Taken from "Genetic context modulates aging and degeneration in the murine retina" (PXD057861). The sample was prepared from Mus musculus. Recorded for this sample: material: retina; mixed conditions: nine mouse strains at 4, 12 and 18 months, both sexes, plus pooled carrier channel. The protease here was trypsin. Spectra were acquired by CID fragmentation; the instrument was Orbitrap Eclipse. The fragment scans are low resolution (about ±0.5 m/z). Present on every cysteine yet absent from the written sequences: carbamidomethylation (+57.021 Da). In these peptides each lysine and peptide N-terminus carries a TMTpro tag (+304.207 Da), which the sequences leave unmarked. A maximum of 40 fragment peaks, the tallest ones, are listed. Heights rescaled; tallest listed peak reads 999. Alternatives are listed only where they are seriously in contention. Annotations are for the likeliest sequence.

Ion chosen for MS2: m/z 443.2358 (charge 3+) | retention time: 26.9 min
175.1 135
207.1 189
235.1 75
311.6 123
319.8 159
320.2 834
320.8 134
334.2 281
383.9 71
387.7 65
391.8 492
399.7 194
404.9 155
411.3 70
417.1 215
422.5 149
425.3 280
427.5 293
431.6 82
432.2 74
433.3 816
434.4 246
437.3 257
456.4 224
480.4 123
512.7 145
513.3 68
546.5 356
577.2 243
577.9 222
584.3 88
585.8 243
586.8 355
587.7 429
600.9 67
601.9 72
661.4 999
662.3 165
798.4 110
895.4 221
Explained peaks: y1+ at 175.1; b3++ at 334.2; b4++ at 391.8; y6++ at 399.7; y3+ at 417.1; b1+ at 433.3; b1+ 13C at 434.4; p-H2O+++ at 437.3; b5++ at 456.4; y4+ at 546.5; b7++ at 577.2; y5+ at 661.4; y5+ 13C at 662.3; y6+ at 798.4; y7+ at 895.4
Possible sequences:
* QPHDELER: confident
Theoretical neutral mass: 1326.6853 Da; Bond coverage: 6 of 7; Species: Mus musculus; Observed mass: 1326.686 Da